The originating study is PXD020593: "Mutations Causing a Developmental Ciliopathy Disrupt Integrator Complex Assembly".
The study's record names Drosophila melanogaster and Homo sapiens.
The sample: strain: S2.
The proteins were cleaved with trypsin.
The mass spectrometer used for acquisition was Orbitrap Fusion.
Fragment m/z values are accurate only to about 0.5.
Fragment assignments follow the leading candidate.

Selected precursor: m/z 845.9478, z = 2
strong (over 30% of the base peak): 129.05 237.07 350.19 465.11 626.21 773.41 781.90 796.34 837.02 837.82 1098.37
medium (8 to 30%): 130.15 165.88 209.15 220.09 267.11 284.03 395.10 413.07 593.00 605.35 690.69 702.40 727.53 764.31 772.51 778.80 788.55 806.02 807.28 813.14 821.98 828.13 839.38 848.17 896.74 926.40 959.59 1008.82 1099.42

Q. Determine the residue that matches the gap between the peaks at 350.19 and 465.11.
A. The gap amounts to 114.92; the matching residue is aspartate (D) at residue mass 115.03.

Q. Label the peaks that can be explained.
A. 284.03 -> y2 +HK, 413.07 -> y3 +E, 1098.37 -> y9, 796.34 -> y13²⁺, 237.07 -> b2 +VH, 350.19 -> b3 +L, 465.11 -> b4 +D, 129.05 -> y1-H2O, 267.11 -> y2-NH3, 395.10 -> y3-H2O, 839.38 -> y7-NH3, 209.15 -> a2, 807.28 -> a7, 837.02 -> p-H2O²⁺, 1099.42 -> y9 13C

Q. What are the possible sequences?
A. VHLDKNQQTTIEHK (prob. 0.99)

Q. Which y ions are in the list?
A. y2, y3, y9 and y13.

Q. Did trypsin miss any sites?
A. Yes: after K5 (1 in all).